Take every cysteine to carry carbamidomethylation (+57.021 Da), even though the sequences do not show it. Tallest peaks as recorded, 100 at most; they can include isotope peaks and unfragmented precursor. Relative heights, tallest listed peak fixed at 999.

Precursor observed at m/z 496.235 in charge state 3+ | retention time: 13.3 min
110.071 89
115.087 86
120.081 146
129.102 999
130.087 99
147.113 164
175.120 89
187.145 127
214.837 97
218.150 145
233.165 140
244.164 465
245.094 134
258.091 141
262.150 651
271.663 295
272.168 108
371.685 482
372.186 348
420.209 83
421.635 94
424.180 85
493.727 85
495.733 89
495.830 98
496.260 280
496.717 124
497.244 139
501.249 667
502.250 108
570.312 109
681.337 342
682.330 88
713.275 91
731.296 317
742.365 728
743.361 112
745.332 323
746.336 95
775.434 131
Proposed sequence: LRYHGDPM[+15.9949]PCPK, confident
Modifications: oxidation on M8
Theoretical neutral mass: 1485.6857 Da
Cleavages seen: 6 of 11
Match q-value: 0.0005
From protein: Complement C1s subcomponent (C1S, P09871)
Position in protein: 285-296
Taxon: Homo sapiens
Neutral mass: 1485.683 Da
Fragment assignments: y1 (147.113); y2 (244.164); y4 (501.249); y6 (745.332); b4 (570.312); b6 (742.365); b6 2+ (371.685); b7 2+ (420.209); b8 2+ (493.727); y1-H2O (129.102); y1-NH3 (130.087); y6-CH4SO (681.337); internal-PM[+15.9949] (245.094); internal-PC (258.091); imm H (110.071); b6 2+ iso1 (372.186); y4 iso1 (502.250); y6 iso1 (746.336)

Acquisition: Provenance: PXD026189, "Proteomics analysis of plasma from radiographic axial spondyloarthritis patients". This sample is of Homo sapiens origin. Sample conditions: material: depleted plasma; treatment: adalimumab; clinical group: axial spondyloarthritis, non-responder. The digesting enzyme was trypsin. Spectrometer: Q Exactive HF.